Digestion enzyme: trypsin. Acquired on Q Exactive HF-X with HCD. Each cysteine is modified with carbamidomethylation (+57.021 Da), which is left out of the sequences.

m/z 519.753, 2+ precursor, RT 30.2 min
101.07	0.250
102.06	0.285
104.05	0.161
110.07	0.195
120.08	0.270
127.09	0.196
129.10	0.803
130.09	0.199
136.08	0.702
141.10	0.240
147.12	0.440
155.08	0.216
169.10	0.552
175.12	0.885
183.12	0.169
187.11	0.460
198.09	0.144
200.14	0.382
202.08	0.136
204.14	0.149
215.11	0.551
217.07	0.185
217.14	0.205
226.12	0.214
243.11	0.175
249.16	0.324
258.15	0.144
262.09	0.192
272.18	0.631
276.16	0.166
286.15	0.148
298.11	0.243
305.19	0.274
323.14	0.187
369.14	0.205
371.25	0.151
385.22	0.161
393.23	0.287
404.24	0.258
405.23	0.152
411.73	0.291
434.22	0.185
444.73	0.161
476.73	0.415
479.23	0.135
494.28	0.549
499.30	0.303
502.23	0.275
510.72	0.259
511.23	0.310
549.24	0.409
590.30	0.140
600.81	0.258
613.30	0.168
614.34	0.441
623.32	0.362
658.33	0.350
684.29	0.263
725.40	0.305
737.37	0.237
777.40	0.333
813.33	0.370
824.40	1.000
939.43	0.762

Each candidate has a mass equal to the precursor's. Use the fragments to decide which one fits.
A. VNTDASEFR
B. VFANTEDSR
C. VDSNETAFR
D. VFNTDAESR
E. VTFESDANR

VDSNETAFR, candidate C.

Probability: 99%
Ions assigned:
* 102.06 = Imm-E
* 120.08 = Imm-F
* 175.12 = y1
* 187.11 = a2
* 215.11 = b2
* 393.23 = y3
* 494.28 = y4
* 623.32 = y5
* 737.37 = y6
* 824.40 = y7
* 939.43 = y8